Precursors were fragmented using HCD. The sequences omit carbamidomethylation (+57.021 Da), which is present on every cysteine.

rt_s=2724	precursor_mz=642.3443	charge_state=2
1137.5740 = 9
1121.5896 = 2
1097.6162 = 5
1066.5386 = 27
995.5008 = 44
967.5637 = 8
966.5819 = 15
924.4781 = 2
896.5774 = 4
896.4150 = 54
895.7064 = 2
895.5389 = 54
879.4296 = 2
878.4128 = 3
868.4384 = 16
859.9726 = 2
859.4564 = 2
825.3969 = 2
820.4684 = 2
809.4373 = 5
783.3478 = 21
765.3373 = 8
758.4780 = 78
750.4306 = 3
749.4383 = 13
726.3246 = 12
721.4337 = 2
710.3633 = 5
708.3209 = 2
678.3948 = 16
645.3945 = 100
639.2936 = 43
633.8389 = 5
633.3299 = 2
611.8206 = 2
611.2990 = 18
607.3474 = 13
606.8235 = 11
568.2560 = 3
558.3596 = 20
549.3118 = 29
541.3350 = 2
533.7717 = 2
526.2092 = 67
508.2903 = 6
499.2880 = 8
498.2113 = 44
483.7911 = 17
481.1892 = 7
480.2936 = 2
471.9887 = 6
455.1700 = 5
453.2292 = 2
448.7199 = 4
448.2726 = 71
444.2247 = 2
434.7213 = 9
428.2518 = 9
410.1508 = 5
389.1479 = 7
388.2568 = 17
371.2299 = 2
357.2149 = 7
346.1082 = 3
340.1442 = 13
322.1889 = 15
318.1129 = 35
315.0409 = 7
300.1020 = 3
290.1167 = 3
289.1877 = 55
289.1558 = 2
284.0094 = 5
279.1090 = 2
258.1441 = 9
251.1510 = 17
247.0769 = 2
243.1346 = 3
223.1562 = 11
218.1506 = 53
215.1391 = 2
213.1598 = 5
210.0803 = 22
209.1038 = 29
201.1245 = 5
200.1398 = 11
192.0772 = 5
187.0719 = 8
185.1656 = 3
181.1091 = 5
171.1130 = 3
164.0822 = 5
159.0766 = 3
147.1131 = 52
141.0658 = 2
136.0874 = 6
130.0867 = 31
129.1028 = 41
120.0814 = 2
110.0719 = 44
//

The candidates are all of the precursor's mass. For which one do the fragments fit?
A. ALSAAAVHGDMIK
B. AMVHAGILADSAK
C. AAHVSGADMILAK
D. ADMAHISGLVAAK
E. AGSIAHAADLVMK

Which one? D, ADMAHISGLVAAK.

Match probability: 0.99
Fragment annotation: imm. H at 110.0719, y_1-H2O+ at 129.1028, y_1-NH3+ at 130.0867, y_1+ at 147.1131, a_2+ at 159.0766, int. GL at 171.1130, int. AH-CO at 181.1091, int. LV-CO at 185.1656, b_2+ at 187.0719, y_2-H2O+ at 200.1398, y_2-NH3+ at 201.1245, int. AH at 209.1038, int. LV at 213.1598, y_2+ at 218.1506, int. HI-CO at 223.1562, int. DM at 247.0769, int. HI at 251.1510, int. ISG at 258.1441, y_3+ at 289.1877, a_3+ at 290.1167, b_3-H2O+ at 300.1020, b_3+ at 318.1129, int. AHI at 322.1889, int. MAH at 340.1442, int. SGLV at 357.2149, y_4-NH3+ at 371.2299, y_4+ at 388.2568, b_4+ at 389.1479, y_9++ at 448.2726, b_9++ at 448.7199, int. MAHI at 453.2292, int. DMAH at 455.1700, y_10++ at 483.7911, a_5+ at 498.2113, b_5+ at 526.2092, b_11++ at 533.7717, y_6-NH3+ at 541.3350, y_11++ at 549.3118, y_6+ at 558.3596, y_12++ at 606.8235, a_6+ at 611.2990, b_6+ at 639.2936, y_7+ at 645.3945, b_7-H2O+ at 708.3209, b_7+ at 726.3246, y_8+ at 758.4780, b_8-H2O+ at 765.3373, b_8+ at 783.3478, b_9-H2O+ at 878.4128, y_9+ at 895.5389, y_10+ at 966.5819, b_10+ at 995.5008, b_11+ at 1066.5386, y_11+ at 1097.6162, b_12+ at 1137.5740